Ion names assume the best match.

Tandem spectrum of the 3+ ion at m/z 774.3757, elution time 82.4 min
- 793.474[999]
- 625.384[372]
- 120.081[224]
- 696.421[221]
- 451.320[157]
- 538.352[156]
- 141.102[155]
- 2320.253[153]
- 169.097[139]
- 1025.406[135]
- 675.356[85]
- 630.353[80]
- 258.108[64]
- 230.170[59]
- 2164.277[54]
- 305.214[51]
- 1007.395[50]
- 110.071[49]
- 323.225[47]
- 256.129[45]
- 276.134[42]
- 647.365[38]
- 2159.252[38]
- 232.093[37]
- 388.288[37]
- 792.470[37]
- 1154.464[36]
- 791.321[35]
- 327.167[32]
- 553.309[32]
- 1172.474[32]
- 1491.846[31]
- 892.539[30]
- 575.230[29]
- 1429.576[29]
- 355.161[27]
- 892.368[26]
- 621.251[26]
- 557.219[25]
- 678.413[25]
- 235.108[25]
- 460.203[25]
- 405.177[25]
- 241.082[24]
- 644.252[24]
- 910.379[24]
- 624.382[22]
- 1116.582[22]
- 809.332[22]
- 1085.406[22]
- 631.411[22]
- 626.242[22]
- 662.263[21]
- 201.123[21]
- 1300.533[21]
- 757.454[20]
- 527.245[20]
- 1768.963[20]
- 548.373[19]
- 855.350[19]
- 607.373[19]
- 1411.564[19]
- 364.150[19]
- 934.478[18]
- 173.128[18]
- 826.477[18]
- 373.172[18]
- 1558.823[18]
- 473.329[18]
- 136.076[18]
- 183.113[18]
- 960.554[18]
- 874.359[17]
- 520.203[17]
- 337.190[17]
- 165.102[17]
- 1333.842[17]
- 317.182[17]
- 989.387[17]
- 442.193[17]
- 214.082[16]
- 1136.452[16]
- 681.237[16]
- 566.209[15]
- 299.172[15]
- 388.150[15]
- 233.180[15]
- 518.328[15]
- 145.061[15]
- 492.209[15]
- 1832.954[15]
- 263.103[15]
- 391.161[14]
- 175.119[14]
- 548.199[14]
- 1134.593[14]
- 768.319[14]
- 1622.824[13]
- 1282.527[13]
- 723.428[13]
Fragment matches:
| m/z | ion |
|---|---|
| 451.320 | y1 +K(+304.21) |
| 538.352 | y2 +S |
| 625.384 | y3 +S |
| 696.421 | y4 +A |
| 793.474 | y5 +P |
| 892.539 | y6 +V |
| 145.061 | b2 +SG |
| 232.093 | b3 +S |
| 460.203 | b5 +ID |
| 575.230 | b6 +D |
| 662.263 | b7 +S |
| 809.332 | b8 +F |
| 910.379 | b9 +T |
| 1025.406 | b10 +D |
| 1172.474 | b11 +F |
| 1300.533 | b12 +Q |
| 1429.576 | b13 +E |
| 607.373 | y3-H2O |
| 678.413 | y4-H2O |
| 214.082 | b3-H2O |
| 327.167 | b4-H2O |
| 442.193 | b5-H2O |
| 557.219 | b6-H2O |
| 644.252 | b7-H2O |
| 791.321 | b8-H2O |
| 892.368 | b9-H2O |
| 1007.395 | b10-H2O |
| 1154.464 | b11-H2O |
| 1282.527 | b12-H2O |
| 1411.564 | b13-H2O |
| 141.102 | int PA-CO |
| 169.097 | int PA |
| 173.128 | int SI-CO |
| 183.113 | int SI-H2O |
| 201.123 | int SI |
| 235.108 | int SF |
| 256.129 | int PAS |
| 258.108 | int QE |
| 263.103 | int DF |
| 276.134 | int FQ |
| 364.150 | int FTD |
| 373.172 | int GSID |
| 391.161 | int DFQ |
| 405.177 | int FQE |
| 492.209 | int TDFQ |
| 520.203 | int DFQE |
| 120.081 | imm F |
| 305.214 | intact tag |
Sequences that fit:
#1 SGSIDDSFTDFQEVPASSK(+304.21) [99%]
Precursor mass error: +0.9 ppm | Intensity explained: 71% | Bond coverage: 16 of 18 | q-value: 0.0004 | Protein's organism: Rattus norvegicus | Precursor neutral mass: 2320.105 Da

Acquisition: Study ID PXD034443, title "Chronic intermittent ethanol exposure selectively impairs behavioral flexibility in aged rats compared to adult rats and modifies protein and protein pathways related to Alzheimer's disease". Species of origin: Rattus norvegicus. The sample: material: hippocampus; time: young adult (8 weeks old at start); tmt mix: ethanol gavage and water gavage rats; fraction: 8. Protein digestion was performed with trypsin. The peptides were measured on Q Exactive HF.